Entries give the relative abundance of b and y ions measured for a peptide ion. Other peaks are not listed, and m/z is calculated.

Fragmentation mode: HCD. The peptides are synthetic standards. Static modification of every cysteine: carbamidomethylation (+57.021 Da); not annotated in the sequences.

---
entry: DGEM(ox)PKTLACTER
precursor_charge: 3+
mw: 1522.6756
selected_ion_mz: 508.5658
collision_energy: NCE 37
mz: [173.056,175.119,283.124,302.098,304.162,405.209,449.134,489.755,538.282,565.240,611.800,636.277,749.361,775.329,850.409,978.504,1075.556]
abundance: [19,61,12,36,8,49,11,12,24,100,8,98,46,15,69,9,16]
annotation: ["b2","y1","y4^2","b3","y2","y3","b4","y8^2","y9^2","y4","y10^2","y5","y6","b7","y7","y8","y9"]

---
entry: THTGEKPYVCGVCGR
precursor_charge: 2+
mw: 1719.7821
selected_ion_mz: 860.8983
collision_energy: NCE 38
mz: [175.119,239.114,340.162,526.226,548.261,708.292,970.423,1067.476,1195.571,1324.614,1381.635,1482.683]
abundance: [10,81,13,7,6,10,8,100,18,7,25,16]
annotation: ["y1","b2","b3","b5","y5","y6","y8","y9","y10","y11","y12","y13"]

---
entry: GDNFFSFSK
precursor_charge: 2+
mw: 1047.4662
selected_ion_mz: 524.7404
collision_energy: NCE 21
mz: [147.113,173.056,234.145,287.099,381.213,434.167,438.716,468.245,615.314,762.382,876.425]
abundance: [19,26,18,20,9,19,33,57,100,44,26]
annotation: ["y1","b2","y2","b3","y3","b4","y7^2","y4","y5","y6","y7"]

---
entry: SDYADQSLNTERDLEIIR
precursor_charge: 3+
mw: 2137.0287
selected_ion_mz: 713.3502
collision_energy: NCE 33
mz: [175.119,203.066,288.203,366.130,572.820,629.841,643.414,686.383,729.899,793.928,851.442,886.961,968.492]
abundance: [28,17,5,15,6,7,8,14,50,64,100,89,29]
annotation: ["y1","b2","y2","b3","y9^2","y10^2","y5","y11^2","y12^2","y13^2","y14^2","y15^2","y16^2"]

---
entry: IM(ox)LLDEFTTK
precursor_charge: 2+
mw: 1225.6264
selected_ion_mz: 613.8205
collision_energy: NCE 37
mz: [147.113,248.160,261.127,349.208,374.211,496.277,625.319,740.346,853.430,966.514,1113.550]
abundance: [42,46,100,53,44,40,30,45,45,41,8]
annotation: ["y1","y2","b2","y3","b3","y4","y5","y6","y7","y8","y9"]

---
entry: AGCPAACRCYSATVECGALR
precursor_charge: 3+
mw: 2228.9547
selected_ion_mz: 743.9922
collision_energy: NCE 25
mz: [129.066,175.119,288.203,289.096,386.149,416.262,457.186,576.292,584.228,627.744,663.263,705.335,713.787,763.321,771.861,804.403,851.877,887.395,905.451,922.914,971.440,976.488,1051.455,1063.520]
abundance: [2,4,2,30,1,3,2,8,1,3,3,18,5,2,2,10,7,8,13,10,100,7,2,5]
annotation: ["b2","y1","y2","b3","b4","y4","b5","y5","b10^2","b11^2","b12^2","y6","b13^2","b14^2","y13^2","y7","y14^2","y15^2","y8","y16^2","y17^2","y9","y18^2","y10"]

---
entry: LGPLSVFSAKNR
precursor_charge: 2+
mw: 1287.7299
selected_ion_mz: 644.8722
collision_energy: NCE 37
mz: [171.113,175.119,268.166,289.162,361.701,381.250,417.257,454.751,488.294,511.293,559.819,575.326,588.330,722.394,821.463,908.495,1021.579,1118.632,1175.653]
abundance: [5,43,25,59,3,3,60,11,8,4,15,38,10,90,41,100,25,7,5]
annotation: ["b2","y1","b3","y2","y6^2","b4","y3","y8^2","y4","y9^2","y10^2","y5","y11^2","y6","y7","y8","y9","y10","y11"]

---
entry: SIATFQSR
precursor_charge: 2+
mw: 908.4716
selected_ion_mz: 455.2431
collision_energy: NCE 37
mz: [175.119,201.123,262.151,269.143,272.160,319.666,390.210,537.278,638.326,709.363,822.447]
abundance: [15,34,8,1,3,1,13,23,32,100,1]
annotation: ["y1","b2","y2","y4^2","b3","y5^2","y3","y4","y5","y6","y7"]

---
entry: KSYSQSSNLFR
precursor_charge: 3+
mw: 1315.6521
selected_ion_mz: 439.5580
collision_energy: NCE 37
mz: [175.119,216.134,322.187,379.198,435.271,466.230,549.314,594.288,636.346,681.320,723.378,768.352,882.395]
abundance: [85,11,100,22,76,24,96,12,62,5,55,2,4]
annotation: ["y1","b2","y2","b3","y3","b4","y4","b5","y5","b6","y6","b7","b8"]

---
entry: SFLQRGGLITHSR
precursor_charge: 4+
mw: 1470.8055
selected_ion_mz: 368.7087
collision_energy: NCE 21
mz: [175.119,200.109,235.108,250.632,262.151,307.174,332.861,375.548,399.210,413.242,462.265,500.258,562.818,613.342,619.360]
abundance: [3,3,9,6,4,4,1,16,9,100,14,17,6,3,2]
annotation: ["y1","y3^2","b2","y4^2","y2","y5^2","y9^3","y10^3","y3","y11^3","y12^3","y4","y10^2","y5","y11^2"]

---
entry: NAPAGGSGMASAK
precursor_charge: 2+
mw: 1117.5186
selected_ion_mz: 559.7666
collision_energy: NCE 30
mz: [147.113,186.087,218.150,283.140,305.182,354.177,376.219,418.700,467.227,502.745,564.281,651.313,708.334,765.356,836.393,933.446]
abundance: [6,7,1,5,1,1,1,1,100,4,2,2,4,25,19,29]
annotation: ["y1","b2","y2","b3","y3","b4","y4","y10^2","y11^2","y12^2","y6","y7","y8","y9","y10","y11"]

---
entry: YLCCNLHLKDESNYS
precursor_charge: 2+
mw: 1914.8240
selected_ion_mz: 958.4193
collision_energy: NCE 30
mz: [269.113,277.155,437.185,597.216,767.345,824.343,824.366,842.353,955.437,961.402,1074.486,1092.496,1205.580,1319.623,1446.650,1479.653,1639.684,1647.725]
abundance: [51,100,51,28,38,53,53,49,23,91,64,76,33,25,35,23,27,23]
annotation: ["y2","b2","b3","b4","b12^2","b6","b13^2","y7","y8","b7","b8","y9","y10","y11","b11","y12","y13","b13"]

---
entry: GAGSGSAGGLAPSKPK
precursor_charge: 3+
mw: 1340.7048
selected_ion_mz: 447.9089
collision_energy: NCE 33
mz: [129.066,147.113,186.087,244.166,273.119,278.676,314.195,372.261,399.248,427.758,459.293,463.277,506.793,535.304,556.345,578.820,602.253,607.330,627.382,715.337,740.466,797.488,854.509,925.547,1069.600]
abundance: [37,5,8,31,6,30,13,7,1,4,10,7,5,9,100,6,4,15,37,3,7,10,32,9,2]
annotation: ["b2","y1","b3","y2","b4","y5^2","y6^2","y3","y8^2","y9^2","y4","y10^2","y11^2","y12^2","y5","y13^2","b9","y14^2","y6","b10","y7","y8","y9","y10","y12"]

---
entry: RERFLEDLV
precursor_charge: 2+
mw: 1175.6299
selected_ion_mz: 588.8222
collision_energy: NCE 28
mz: [118.086,231.170,286.151,416.227,473.741,530.283,589.320,891.493]
abundance: [1,1,1,3,29,3,100,1]
annotation: ["y1","y2","b2","b6^2","b7^2","b8^2","b4","y7"]